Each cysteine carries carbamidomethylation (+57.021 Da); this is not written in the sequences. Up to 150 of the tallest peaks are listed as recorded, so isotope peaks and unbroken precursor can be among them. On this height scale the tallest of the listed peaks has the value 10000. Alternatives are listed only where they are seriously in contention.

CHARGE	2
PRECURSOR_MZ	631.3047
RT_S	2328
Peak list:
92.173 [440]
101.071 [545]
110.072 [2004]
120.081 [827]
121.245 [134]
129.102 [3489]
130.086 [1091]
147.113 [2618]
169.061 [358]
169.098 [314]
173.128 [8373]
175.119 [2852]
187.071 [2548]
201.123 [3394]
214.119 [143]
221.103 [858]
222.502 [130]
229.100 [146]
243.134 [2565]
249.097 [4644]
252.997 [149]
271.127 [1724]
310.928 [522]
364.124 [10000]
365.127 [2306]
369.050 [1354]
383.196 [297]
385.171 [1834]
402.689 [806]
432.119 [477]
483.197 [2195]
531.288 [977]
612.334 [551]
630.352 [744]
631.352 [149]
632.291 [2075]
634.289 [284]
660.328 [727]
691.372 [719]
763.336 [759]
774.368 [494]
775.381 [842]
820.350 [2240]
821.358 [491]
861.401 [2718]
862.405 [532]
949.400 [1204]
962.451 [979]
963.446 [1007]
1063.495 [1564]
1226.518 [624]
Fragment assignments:
  175.119 y1
  531.288 y4
  660.328 y5
  774.368 y6
  861.401 y7
  962.451 y8
  187.071 b2
  169.061 b2-H2O
  383.196 b4-H2O
  101.071 imm. Q
  862.405 y7 13C
  963.446 y8 13C
Top hit: EGLTSNEVQER
Assignment confidence: 0.99
Next best: n/a
Molecular formula: C50H84N16O22; Calculated mass: 1260.5946 Da; Intensity explained: 18%; Bonds covered: 7 of 10; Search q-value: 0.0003

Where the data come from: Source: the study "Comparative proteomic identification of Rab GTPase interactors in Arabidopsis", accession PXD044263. Species of origin: Arabidopsis thaliana. Conditions of this sample: strain: Col-0; material: roots; treatment: naphthyl acetic acid; dose: 5 µM; time: 3 days after treatment (17 days growth); medium: 0.3x Murashige and Skoog, 1% sucrose, liquid; extract: anti-GFP co-immunoprecipitation of crosslinked microsomes. Digest: trypsin. MS used: Q Exactive.